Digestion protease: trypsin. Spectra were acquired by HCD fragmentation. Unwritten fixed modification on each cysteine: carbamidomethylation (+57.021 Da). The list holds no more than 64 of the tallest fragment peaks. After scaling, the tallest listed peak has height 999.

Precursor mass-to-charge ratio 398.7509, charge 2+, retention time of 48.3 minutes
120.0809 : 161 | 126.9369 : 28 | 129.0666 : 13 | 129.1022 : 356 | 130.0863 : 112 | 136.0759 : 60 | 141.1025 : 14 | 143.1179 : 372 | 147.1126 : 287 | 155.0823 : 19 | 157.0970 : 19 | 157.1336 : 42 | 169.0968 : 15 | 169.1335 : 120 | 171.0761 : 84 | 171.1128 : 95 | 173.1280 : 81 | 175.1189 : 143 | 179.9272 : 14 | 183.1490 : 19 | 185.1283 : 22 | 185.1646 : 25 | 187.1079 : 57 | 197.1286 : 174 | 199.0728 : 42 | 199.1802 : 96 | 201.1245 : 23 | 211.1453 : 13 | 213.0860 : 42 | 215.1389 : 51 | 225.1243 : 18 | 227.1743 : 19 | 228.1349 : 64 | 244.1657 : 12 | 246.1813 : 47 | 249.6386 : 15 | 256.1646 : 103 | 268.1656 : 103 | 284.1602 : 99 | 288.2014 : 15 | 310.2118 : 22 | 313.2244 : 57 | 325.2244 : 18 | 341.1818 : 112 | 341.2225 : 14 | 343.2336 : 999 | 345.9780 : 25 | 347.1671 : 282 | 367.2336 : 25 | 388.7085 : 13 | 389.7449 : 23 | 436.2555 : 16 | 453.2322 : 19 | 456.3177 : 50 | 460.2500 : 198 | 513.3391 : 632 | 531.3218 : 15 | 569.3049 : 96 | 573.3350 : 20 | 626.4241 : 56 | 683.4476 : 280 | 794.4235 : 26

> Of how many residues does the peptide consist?
It contains 8 residues.

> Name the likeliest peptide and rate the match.
[+42.0106]-AGLGIPVK (99%)

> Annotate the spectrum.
{"343.2336": "y(3)", "513.3391": "y(5)", "143.1179": "internal GL-CO", "129.1022": "y(1)-H2O", "147.1126": "y(1)", "683.4476": "y(7)", "197.1286": "internal PV", "169.1335": "internal PV-CO", "341.1818": "b(4)", "130.0863": "y(1)-NH3", "268.1656": "internal GIP", "256.1646": "a(3)", "284.1602": "b(3)", "171.1128": "internal GL", "171.0761": "b(2)", "228.1349": "internal GLG", "626.4241": "y(6)", "456.3177": "y(4)", "246.1813": "y(2)", "367.2336": "internal GIPV", "389.7449": "precursor-H2O++", "310.2118": "internal IPV", "183.1490": "internal IP-CO", "325.2244": "y(3)-H2O", "436.2555": "b(5)-H2O", "211.1453": "internal IP"}

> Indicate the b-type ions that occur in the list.
b2, b3 and b4.